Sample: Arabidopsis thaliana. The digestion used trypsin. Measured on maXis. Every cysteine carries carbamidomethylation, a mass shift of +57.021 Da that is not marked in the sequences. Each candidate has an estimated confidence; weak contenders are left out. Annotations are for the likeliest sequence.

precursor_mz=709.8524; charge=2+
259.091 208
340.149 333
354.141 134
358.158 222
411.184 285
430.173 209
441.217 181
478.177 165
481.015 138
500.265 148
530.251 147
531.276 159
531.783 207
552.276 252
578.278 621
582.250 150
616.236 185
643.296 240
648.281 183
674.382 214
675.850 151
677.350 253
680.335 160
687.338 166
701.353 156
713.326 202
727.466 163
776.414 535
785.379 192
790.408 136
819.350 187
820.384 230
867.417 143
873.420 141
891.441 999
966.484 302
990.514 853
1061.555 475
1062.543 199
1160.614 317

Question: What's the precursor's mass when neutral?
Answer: 1417.690 Da, found by subtracting 1.00728 from the m/z and multiplying the difference by 2.

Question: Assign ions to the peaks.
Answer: y3 = 441.217, y4 = 578.278, y5 = 677.350, y6 = 776.414, y7 = 891.441, y8 = 990.514, y9 = 1061.555, y9^2+ = 531.276, y10 = 1160.614, b2 = 259.091, b3 = 358.158, b6 = 643.296, y7-H2O = 873.420, b3-H2O = 340.149, b4-H2O = 411.184, precursor-NH3^2+ = 701.353, y9^2+ M+1 = 531.783

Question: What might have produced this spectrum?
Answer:
1. EEVAVDVVHEHR [99%]